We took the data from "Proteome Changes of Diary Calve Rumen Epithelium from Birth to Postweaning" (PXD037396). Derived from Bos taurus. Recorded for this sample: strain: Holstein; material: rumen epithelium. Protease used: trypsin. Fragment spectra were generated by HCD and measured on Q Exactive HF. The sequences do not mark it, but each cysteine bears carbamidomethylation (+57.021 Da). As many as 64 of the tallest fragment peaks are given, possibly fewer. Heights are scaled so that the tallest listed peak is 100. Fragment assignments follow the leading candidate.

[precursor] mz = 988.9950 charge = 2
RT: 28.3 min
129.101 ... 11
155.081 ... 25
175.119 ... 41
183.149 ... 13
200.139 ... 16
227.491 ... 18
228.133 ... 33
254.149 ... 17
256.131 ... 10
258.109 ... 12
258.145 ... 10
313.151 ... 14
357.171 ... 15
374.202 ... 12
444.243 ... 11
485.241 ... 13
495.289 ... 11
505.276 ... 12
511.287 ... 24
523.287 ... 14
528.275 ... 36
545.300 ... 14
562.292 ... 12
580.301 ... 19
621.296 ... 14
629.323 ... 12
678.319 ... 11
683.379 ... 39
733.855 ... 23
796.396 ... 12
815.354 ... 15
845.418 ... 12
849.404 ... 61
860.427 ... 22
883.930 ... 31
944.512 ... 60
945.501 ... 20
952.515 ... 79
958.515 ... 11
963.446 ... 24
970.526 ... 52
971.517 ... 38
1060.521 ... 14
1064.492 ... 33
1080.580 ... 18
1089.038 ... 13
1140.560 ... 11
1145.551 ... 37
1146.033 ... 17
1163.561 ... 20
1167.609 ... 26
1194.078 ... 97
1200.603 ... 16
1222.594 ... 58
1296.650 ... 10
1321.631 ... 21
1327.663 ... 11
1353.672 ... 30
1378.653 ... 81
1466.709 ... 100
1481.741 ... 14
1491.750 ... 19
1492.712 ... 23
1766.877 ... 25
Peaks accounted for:
ion	m/z
y1	175.119
y9	849.404
y10	963.446
y11	1064.492
y12	1163.561
y14	1321.631
y15	1378.653
b2	228.133
y12-H2O	1145.551
a2	200.139
GTV internal	258.145
TNP internal	313.151
Shortlist:
- NLEQLGGTVTNPGSSGTTSR via the M+1 peak (highly likely, 90%)
Modifications: none | Theoretical neutral mass: 1974.9607 Da | Share of listed intensity explained: 24% | Bonds covered: 8 of 19